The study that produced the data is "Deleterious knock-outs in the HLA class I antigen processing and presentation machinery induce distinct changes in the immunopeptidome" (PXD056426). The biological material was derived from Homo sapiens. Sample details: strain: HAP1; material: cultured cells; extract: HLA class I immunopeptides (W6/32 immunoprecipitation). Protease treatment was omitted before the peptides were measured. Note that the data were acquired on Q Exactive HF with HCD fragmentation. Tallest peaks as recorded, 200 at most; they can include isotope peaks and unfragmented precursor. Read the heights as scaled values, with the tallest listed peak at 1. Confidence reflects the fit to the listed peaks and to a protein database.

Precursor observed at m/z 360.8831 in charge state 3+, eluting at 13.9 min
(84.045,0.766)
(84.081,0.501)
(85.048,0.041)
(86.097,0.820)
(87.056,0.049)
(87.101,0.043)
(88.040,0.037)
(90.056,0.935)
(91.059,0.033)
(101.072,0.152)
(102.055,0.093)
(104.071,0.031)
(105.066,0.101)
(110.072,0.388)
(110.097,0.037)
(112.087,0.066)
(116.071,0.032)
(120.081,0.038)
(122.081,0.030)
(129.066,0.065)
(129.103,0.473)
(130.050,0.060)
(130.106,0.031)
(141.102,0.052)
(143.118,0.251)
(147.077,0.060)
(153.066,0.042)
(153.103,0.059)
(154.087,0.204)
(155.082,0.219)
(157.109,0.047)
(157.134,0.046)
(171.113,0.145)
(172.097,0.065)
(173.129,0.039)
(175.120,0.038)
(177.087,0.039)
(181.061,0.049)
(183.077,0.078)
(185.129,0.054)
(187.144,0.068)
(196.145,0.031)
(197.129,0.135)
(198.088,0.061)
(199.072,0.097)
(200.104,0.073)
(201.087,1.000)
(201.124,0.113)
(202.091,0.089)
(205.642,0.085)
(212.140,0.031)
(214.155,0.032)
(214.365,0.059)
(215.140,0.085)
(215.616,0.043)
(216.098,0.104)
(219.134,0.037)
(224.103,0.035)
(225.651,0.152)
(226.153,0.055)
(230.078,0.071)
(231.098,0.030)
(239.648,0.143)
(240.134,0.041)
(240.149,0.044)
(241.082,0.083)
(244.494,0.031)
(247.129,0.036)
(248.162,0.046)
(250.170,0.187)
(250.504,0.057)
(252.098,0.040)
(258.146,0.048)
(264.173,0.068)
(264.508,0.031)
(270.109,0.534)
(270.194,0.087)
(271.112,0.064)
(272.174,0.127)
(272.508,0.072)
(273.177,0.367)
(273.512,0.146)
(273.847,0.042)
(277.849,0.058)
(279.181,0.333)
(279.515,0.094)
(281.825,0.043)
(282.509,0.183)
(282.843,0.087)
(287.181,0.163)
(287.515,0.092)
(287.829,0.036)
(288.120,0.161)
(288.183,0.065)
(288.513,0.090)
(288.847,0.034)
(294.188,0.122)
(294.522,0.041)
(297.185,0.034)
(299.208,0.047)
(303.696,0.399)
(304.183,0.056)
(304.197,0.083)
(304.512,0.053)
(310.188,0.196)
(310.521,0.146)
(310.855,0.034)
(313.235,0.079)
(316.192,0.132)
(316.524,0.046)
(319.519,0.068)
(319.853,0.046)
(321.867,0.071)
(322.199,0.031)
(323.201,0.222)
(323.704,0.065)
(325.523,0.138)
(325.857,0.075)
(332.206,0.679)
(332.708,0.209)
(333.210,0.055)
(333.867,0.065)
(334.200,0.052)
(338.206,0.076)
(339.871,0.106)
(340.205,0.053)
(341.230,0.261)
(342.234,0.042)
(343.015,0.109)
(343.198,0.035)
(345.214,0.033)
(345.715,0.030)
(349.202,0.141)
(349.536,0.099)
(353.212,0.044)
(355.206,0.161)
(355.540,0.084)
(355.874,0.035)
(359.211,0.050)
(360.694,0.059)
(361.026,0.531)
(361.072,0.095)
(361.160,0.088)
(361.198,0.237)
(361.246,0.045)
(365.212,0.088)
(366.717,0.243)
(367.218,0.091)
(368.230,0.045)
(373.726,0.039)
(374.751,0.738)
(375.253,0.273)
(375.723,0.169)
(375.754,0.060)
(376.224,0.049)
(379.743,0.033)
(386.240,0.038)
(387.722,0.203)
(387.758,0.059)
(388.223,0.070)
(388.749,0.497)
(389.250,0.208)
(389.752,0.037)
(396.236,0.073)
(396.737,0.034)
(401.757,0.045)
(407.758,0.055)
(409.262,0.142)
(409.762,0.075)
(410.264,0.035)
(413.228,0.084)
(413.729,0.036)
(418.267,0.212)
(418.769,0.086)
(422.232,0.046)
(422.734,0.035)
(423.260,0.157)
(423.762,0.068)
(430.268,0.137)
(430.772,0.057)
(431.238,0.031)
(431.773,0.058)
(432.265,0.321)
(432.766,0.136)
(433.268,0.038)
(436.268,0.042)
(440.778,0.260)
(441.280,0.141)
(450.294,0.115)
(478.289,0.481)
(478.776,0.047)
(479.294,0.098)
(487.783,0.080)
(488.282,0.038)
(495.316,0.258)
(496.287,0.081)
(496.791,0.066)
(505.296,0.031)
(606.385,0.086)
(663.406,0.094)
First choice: RLAHKGISQA
Assignment confidence: 99%
Mods: none
Molecular formula: C46H81N17O13
Monoisotopic mass: 1079.6200 Da
Precursor error: +6.9 ppm
Share of listed intensity explained: 42%
Backbone bonds with an ion: 8 of 9
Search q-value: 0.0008
Source protein: Diacylglycerol lipase-beta (DAGLB, Q8NCG7)
Residues: 402-411
Taxon: Homo sapiens
Order not fixed by the main ion series: R1-L2
Peak assignments: y1 = 90.056, b2 = 270.194, b3 = 341.230, b4 = 478.289, b4^2 = 239.648, b5 = 606.385, b5^2 = 303.696, b6 = 663.406, b6^2 = 332.206, b7^2 = 388.749, b8^2 = 432.265, y2-H2O = 200.104, y2-NH3 = 201.087, y3-NH3 = 288.120, b6-H2O^2 = 323.201, b7-H2O^2 = 379.743, b8-H2O^2 = 423.260, b9-NH3^2 = 487.783, a3 = 313.235, a4 = 450.294, p-NH3^3 = 355.206, int(GIS-H2O) = 240.134, int(GIS) = 258.146, int(KGI) = 299.208, int(KGIS) = 386.240, int(HKGI) = 436.268, Q-NH3 immonium = 84.045, K-NH3 immonium = 84.081, L/I immonium = 86.097, Q immonium = 101.072, H immonium = 110.072, R-NH3 immonium = 112.087, Q-NH3 immonium isotope = 85.048, L/I immonium isotope = 87.101, y1 isotope = 91.059, y2-NH3 isotope = 202.091, b4^2 isotope = 240.149, b5^2 isotope = 304.197, b6-H2O^2 isotope = 323.704, b6^2 isotope = 332.708, b6^2 2nd isotope = 333.210, b3 isotope = 342.234, p-NH3^3 isotope = 355.540, p-NH3^3 2nd isotope = 355.874, b7^2 isotope = 389.250, b7^2 2nd isotope = 389.752, b8-H2O^2 isotope = 423.762, b8^2 isotope = 432.766, b8^2 2nd isotope = 433.268, b4 isotope = 479.294, b9-NH3^2 isotope = 488.282